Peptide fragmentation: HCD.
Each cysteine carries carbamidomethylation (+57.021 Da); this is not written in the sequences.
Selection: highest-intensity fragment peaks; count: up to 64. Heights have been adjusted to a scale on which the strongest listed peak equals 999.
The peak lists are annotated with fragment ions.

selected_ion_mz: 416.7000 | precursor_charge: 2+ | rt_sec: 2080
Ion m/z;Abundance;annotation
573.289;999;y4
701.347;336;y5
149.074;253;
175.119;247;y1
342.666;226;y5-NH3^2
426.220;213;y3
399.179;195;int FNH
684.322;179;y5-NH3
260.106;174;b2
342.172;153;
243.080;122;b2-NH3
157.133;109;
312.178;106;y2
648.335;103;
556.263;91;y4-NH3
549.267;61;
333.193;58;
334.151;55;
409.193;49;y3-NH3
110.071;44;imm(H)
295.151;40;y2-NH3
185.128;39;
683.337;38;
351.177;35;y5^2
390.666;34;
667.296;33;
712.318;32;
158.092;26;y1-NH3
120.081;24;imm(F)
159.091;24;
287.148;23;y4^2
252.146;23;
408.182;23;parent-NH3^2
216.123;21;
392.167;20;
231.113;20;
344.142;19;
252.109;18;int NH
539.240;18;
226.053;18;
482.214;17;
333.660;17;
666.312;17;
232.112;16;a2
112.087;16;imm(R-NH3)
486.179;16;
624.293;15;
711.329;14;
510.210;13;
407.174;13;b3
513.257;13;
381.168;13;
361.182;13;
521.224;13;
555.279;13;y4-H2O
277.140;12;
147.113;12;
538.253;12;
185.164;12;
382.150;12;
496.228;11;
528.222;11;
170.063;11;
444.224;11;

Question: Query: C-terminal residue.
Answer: Arginine (R)

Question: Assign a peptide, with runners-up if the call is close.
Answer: MQFNHR (0.99)

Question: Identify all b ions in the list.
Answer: b2 and b3.

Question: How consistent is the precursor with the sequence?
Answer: Calculation gives m/z 416.6978, hence an error of +5.3 ppm.

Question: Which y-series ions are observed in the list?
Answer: y1, y2, y3, y4 and y5.

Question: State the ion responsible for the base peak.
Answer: Identity of m/z 573.289: y4 - the last 4 residues (FNHR), charge 1+.